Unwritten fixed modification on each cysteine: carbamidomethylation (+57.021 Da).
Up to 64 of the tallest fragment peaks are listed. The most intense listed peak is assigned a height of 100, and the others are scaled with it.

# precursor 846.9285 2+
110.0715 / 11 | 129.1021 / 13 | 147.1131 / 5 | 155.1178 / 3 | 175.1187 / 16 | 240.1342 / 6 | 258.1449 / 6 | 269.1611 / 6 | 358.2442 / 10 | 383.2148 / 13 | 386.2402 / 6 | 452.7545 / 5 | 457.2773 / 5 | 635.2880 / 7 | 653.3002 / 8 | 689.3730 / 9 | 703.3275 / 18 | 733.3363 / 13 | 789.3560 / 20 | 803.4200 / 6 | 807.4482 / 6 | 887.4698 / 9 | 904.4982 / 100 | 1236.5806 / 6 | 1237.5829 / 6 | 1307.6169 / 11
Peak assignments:
175.1187: y1
383.2148: y3
807.4482: y7
904.4982: y8
452.7545: y8++
1236.5806: y11
1307.6169: y12
386.2402: b4
457.2773: b5
789.3560: b8
887.4698: y8-NH3
269.1611: b3-H2O
358.2442: a4
240.1342: int(GTV-H2O)
258.1449: int(GTV)
110.0715: H immonium
1237.5829: y11 iso1
Best candidate: KGTVACGDPPVVEHAR
Confidence: fairly confident
Elemental formula: C71H117N23O23S; Precursor mass error: +0.7 ppm; Share of listed intensity explained: 75%; Backbone bonds with an ion: 6 of 15; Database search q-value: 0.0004; Protein match: Aggrecan core protein (ACAN, F7C3C6); Protein positions: 2577-2592; Measured neutral mass: 1691.842 Da

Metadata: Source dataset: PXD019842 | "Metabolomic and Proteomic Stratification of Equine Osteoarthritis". In terms of species, the sample is from Equus caballus. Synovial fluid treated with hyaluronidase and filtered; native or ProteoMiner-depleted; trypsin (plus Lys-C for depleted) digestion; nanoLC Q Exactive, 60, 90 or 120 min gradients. Recorded for this sample: material: synovial fluid; extract: ProteoMiner depleted. Digestion: trypsin. Instrument: Q Exactive.